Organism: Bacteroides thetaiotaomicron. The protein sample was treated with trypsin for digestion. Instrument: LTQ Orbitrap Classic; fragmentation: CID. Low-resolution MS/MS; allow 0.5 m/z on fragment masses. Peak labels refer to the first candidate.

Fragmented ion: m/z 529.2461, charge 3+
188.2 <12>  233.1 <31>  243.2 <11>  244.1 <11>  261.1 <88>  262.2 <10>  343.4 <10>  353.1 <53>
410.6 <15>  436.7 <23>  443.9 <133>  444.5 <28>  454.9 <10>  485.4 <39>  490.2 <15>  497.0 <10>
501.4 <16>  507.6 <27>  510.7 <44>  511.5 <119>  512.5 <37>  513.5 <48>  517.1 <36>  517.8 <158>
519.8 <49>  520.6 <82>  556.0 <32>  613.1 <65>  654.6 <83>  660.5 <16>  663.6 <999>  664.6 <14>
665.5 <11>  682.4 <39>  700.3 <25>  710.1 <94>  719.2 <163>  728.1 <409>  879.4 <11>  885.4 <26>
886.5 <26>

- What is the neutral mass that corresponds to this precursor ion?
  Multiplying (m/z − 1.00728) by 3 gives a neutral mass of 1584.716 Da.

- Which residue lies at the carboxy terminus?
  Lysine, i.e. K.

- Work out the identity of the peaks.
  886.5 = y9; 443.9 = y9²⁺; 556.0 = y11²⁺; 613.1 = y12²⁺; 663.6 = y13²⁺; 728.1 = y14²⁺; 261.1 = b2; 700.3 = b6; 682.4 = b6-H2O; 233.1 = a2; 654.6 = y13-H2O²⁺ or y13-NH3²⁺; 719.2 = y14-H2O²⁺ or y14-NH3²⁺

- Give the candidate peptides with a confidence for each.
  METNSHPEAAASNVK
Assignment confidence: high, 99%

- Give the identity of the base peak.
  The ion at m/z 663.6 is y13²⁺, corresponding to the last 13 residues (TNSHPEAAASNVK), charge 2+.

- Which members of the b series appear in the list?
  b2 and b6.